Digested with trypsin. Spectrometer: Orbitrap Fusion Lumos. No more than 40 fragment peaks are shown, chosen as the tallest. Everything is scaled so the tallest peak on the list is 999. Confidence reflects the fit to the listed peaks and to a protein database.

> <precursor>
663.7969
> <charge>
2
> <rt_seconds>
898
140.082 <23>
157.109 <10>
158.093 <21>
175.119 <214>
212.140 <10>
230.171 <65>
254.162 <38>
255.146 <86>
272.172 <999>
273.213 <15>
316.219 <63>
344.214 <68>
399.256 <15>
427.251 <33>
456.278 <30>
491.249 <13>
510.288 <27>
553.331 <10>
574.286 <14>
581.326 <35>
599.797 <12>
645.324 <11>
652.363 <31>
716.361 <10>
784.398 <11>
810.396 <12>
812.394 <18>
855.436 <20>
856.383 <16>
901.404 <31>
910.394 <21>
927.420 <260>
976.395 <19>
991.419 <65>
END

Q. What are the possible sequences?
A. [+229.1629]-NM[+15.9949]M[+15.9949]AAC[+57.0215]DPR [firm]

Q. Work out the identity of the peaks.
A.
* 272.172 = y_2
* 175.119 = y_1
* 255.146 = y_2-NH3
* 344.214 = b_1
* 991.419 = b_7-CH4SO
* 230.171 = whole tag
* 316.219 = a_1
* 254.162 = y_2-H2O
* 427.251 = b_2-CH4SO
* 158.093 = y_1-NH3
* 574.286 = b_3-CH4SO
* 491.249 = b_2
* 645.324 = b_4-CH4SO
* 157.109 = y_1-H2O
* 716.361 = b_5-CH4SO

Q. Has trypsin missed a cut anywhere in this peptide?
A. No missed cleavages.

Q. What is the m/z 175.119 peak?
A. That's y_1 at m/z 175.119, in other words the last residue (R), charge 1+.

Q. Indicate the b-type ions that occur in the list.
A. b1 and b2.

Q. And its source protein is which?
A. Tubulin beta-3 chain (Tubb3, Q9ERD7), residues 298 to 306 (shared; other genes: 6).